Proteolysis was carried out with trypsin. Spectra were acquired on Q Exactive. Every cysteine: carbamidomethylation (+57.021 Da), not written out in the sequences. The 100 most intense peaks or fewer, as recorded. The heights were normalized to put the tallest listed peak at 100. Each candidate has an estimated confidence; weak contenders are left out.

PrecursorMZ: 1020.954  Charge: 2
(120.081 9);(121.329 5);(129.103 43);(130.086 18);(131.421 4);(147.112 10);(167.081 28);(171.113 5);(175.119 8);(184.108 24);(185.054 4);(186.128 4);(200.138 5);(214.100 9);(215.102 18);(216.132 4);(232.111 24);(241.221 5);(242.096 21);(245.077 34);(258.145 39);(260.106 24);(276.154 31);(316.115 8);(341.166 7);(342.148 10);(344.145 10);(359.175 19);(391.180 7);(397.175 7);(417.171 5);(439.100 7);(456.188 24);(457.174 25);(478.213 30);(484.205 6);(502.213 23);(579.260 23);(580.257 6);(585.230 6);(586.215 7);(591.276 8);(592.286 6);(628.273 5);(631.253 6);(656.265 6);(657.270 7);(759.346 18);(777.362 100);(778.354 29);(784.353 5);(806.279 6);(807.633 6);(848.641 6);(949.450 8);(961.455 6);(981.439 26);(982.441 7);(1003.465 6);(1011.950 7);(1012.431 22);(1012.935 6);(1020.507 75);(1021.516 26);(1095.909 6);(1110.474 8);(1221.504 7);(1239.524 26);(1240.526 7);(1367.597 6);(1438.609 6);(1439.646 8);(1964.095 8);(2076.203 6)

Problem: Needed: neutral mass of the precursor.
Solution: A neutral mass of 2039.893 Da follows from (m/z − 1.00728) × 2.

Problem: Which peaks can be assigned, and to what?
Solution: y1+ +K 147.112 | y2+ +E 276.154 | y3+ +D 391.180 | y4+ +S 478.213 | y5+ +T 579.260 | y7+ +PT 777.362 | y9+ +GF 981.439 | y10+ +E 1110.474 | y11+ +E 1239.524 | y14++ +EAK 784.353 | b2+ +QM 260.106 | b3+ +V 359.175 | y1-H2O+ 129.103 | y1-NH3+ 130.086 | y2-H2O+ 258.145 | y7-H2O+ 759.346 | y11-H2O+ 1221.504 | b2-H2O+ 242.096 | b3-H2O+ 341.166 | b3-NH3+ 342.148 | b4-H2O+ 456.188 | b4-NH3+ 457.174 | b5-H2O+ 585.230 | b5-NH3+ 586.215 | b6-H2O+ 656.265 | a2+ 232.111 | precursor-H2O++ 1011.950 | precursor-NH3++ 1012.431 | int(AK) 200.138 | int(VD) 215.102 | int(DE) 245.077 | int(DEA) 316.115 | int(VDE) 344.145 | int(PTTSD) 502.213 | int(PTTSDE) 631.253 | immonium F 120.081 | y9+ isotope 982.441 | precursor-NH3++ isotope 1012.935 | y11+ isotope 1240.526

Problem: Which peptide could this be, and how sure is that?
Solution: QMVDEAKEEGFPTTSDEK, 99%

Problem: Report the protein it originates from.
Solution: Mitochondrial import receptor subunit tom20 (tom20, P35848), residues 69 to 86.

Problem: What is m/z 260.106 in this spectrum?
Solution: The peak at m/z 260.106 is the ion b2+, which here means the first 2 residues (QM), charge 1+.

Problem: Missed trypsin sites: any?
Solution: Yes: after K7 (1 in all).

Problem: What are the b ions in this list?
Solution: b2 and b3.